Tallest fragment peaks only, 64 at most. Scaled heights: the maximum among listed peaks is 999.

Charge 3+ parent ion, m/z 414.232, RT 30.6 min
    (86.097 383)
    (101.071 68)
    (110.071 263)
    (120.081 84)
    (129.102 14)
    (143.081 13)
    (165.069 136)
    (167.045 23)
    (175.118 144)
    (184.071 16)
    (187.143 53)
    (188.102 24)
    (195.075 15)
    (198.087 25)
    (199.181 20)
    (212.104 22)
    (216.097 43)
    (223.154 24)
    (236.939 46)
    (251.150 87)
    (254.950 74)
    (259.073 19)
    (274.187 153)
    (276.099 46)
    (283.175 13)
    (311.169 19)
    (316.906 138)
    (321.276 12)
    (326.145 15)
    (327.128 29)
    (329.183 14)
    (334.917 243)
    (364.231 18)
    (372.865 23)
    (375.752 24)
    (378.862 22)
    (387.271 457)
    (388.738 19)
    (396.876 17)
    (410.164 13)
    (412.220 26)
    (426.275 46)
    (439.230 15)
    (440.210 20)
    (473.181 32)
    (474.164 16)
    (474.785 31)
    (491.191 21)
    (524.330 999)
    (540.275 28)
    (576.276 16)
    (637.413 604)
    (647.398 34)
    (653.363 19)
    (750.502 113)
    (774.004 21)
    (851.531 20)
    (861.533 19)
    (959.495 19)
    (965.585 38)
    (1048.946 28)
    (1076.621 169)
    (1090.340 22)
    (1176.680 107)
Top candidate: M(+15.99)QNTIIHIVR
Confidence in the match: near certain, 99%
Mods: oxidation on M1; Elemental formula: C53H93N17O15S; Calculated mass: 1239.6758 Da; Share of listed intensity explained: 74%; Cleavages seen: 8 of 9; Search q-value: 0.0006; Species: Paramecium tetraurelia; Order not fixed by the main ion series: M1-Q2
Peaks accounted for: y4 = 524.330, y5 = 637.413, y3 = 387.271, imm L/I = 86.097, imm H = 110.071, y9-NH3 = 1076.621, y2 = 274.187, y1 = 175.118, y6 = 750.502, internal-IH = 251.150, imm Q = 101.071, y7++ = 426.275, b2 = 276.099, internal-NT = 216.097, y8 = 965.585, b4-H2O = 473.181, y8-NH3++ = 474.785, b5-CH4SO = 540.275, internal-NT-H2O = 198.087, y6++ = 375.752, internal-IH-CO = 223.154, internal-NT-CO = 188.102, b2-CH4SO = 212.104, b4 = 491.191, internal-NTI-H2O = 311.169, b6-CH4SO = 653.363, b2-NH3 = 259.073, internal-IIH = 364.231, b4-NH3 = 474.164, b3-CH4SO = 326.145, internal-NTI = 329.183

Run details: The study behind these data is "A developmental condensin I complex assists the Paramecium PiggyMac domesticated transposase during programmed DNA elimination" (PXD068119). Sample organism: Paramecium tetraurelia. Protease used: trypsin. MS/MS acquired on timsTOF Pro 2.